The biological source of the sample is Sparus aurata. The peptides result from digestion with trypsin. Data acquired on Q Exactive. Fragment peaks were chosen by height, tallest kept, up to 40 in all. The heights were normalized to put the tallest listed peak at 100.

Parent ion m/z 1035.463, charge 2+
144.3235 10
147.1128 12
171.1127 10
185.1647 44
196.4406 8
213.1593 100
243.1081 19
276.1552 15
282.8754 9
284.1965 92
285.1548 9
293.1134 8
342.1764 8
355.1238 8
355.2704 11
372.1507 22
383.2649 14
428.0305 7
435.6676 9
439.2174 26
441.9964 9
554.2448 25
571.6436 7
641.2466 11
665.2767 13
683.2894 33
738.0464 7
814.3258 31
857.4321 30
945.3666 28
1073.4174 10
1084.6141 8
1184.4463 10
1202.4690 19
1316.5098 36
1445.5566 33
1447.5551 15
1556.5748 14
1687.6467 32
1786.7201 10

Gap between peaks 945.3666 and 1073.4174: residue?
Gap 128.0508: glutamine (Q), residue mass 128.0586.

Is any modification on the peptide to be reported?
Nope.

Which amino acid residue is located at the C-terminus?
It is lysine (K).

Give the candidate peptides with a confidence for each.
- VLAVNQENEQMMEDYEK, probability 0.99

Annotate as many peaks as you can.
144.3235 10 ?
147.1128 12 y1
171.1127 10 internal AV
185.1647 44 a2
196.4406 8 ?
213.1593 100 b2
243.1081 19 internal NQ
276.1552 15 y2
282.8754 9 ?
284.1965 92 b3
285.1548 9 internal AVN
293.1134 8 internal YE
342.1764 8 internal VNQ
355.1238 8 ?
355.2704 11 a4
372.1507 22 internal NQE
383.2649 14 b4
428.0305 7 ?
435.6676 9 ?
439.2174 26 y3
441.9964 9 ?
554.2448 25 y4
571.6436 7 ?
641.2466 11 ?
665.2767 13 y5-H2O
683.2894 33 y5
738.0464 7 ?
814.3258 31 y6
857.4321 30 ?
945.3666 28 y7
1073.4174 10 y8
1084.6141 8 ?
1184.4463 10 ?
1202.4690 19 y9
1316.5098 36 y10
1445.5566 33 y11
1447.5551 15 ?
1556.5748 14 y12-NH3
1687.6467 32 y13
1786.7201 10 y14

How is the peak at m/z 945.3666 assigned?
The ion y7 accounts for m/z 945.3666: the last 7 residues (MMEDYEK), charge 1+.

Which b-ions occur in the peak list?
b2, b3 and b4.

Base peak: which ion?
The ion b2 gives the peak at m/z 213.1593; it corresponds to the first 2 residues (VL), charge 1+.

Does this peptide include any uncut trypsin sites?
It has none.